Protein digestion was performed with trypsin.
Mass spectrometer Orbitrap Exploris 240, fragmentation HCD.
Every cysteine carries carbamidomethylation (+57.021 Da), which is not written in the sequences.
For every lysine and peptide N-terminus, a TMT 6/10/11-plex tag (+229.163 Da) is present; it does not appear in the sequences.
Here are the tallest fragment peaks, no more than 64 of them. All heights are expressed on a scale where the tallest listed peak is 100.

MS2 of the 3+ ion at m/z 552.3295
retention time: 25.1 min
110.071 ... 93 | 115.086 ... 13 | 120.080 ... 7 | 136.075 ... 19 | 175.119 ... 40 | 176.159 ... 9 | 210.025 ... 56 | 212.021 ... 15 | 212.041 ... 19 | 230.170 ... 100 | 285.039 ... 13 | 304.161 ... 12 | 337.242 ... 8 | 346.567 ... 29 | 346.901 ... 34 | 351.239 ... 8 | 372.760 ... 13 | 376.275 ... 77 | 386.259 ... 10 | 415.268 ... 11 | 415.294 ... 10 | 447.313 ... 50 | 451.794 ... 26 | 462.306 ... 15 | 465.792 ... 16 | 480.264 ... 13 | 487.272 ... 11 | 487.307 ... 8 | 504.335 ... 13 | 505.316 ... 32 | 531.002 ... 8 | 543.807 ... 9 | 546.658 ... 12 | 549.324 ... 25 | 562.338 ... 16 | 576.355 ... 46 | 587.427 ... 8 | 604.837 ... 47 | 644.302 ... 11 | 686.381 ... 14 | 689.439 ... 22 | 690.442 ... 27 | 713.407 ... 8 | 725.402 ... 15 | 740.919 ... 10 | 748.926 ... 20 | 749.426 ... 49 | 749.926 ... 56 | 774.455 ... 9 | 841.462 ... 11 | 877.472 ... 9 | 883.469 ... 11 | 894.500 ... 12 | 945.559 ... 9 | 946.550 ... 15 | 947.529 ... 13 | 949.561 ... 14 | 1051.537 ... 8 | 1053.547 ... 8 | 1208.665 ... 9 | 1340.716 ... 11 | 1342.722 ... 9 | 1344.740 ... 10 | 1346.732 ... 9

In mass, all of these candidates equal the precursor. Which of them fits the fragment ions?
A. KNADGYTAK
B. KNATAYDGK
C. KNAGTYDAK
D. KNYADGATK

Choice C, KNAGTYDAK. Matches (b and y ions) = 7 for A, 4 for B, 11 for C and 3 for D.

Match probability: 99%
Fragment annotation: y1 = 376.28, y2 = 447.31, y3 = 562.34, y4 = 725.40, y6 = 883.47, b1 = 587.43, b2^2+ = 351.24, b4^2+ = 415.27, b5^2+ = 465.79, b7 = 1208.67, b7^2+ = 604.84, p-17^3+ = 546.66, imm. Y = 136.08, intact tag = 230.17